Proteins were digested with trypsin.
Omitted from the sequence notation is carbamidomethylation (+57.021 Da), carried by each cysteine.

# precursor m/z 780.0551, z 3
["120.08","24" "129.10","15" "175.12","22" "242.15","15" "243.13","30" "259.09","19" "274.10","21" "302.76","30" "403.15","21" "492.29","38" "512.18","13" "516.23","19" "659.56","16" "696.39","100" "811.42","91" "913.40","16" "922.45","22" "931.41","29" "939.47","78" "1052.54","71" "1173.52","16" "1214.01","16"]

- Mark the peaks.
  y1 +R = 175.12 | y4 +GFL = 492.29 | y6 +GF = 696.39 | y7 +D = 811.42 | y8 +Q = 939.47 | y9 +L = 1052.54 | b3 +SGE = 274.10 | b4 +E = 403.15 | b5 +I = 516.23 | b10 = 931.41 | b12 +LE = 1173.52 | y8-17 = 922.45 | b10-18 = 913.40 | int LQ = 242.15 | int EI = 243.13 | int EE = 259.09 | imm. F = 120.08

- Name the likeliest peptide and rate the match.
  SGEEISGDGVLEILQDGFGFLR, 0.99

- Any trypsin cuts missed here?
  No.

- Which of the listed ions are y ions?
  y1, y4, y6, y7, y8 and y9.